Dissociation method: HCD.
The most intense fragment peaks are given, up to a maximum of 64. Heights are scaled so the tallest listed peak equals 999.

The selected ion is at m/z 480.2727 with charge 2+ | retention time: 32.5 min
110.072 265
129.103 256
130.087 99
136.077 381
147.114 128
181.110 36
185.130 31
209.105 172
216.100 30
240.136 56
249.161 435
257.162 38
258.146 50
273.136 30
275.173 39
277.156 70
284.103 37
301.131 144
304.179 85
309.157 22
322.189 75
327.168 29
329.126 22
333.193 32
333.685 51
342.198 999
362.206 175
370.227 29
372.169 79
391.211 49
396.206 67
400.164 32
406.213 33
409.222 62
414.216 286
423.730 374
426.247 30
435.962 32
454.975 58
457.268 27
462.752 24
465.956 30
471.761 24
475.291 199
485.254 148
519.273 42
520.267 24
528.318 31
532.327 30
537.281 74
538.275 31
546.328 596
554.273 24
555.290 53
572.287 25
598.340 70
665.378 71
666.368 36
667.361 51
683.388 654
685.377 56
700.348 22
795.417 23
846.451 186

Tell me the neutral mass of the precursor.
958.531 Da, where the mass equals 2 times (m/z − 1.00728).

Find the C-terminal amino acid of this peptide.
It is lysine (K).

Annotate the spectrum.
147.11 -> y1 +K; 275.17 -> y2 +Q; 362.21 -> y3 +S; 475.29 -> y4 +L; 546.33 -> y5 +A; 683.39 -> y6 +H; 342.20 -> y6++; 846.45 -> y7 +Y; 423.73 -> y7++; 277.16 -> b2 +IY; 414.22 -> b3 +H; 485.25 -> b4 +A; 598.34 -> b5 +L; 685.38 -> b6 +S; 129.10 -> y1-H2O; 130.09 -> y1-NH3; 257.16 -> y2-H2O; 258.15 -> y2-NH3; 528.32 -> y5-H2O; 665.38 -> y6-H2O; 666.37 -> y6-NH3; 333.19 -> y6-H2O++; 333.69 -> y6-NH3++; 396.21 -> b3-H2O; 667.36 -> b6-H2O; 795.42 -> b7-H2O; 249.16 -> a2; 471.76 -> prec-NH3++; 181.11 -> int(HA-CO); 185.13 -> int(AL); 209.11 -> int(HA); 216.10 -> int(SQ); 273.14 -> int(YH-CO); 301.13 -> int(YH); 322.19 -> int(HAL); 372.17 -> int(YHA); 409.22 -> int(HALS); 110.07 -> imm. H; 136.08 -> imm. Y

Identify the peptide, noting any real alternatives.
IYHALSQK [very strong]

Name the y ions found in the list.
y1, y2, y3, y4, y5, y6 and y7.

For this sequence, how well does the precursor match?
That is an error of +7.5 ppm, since the calculated m/z is 480.2691.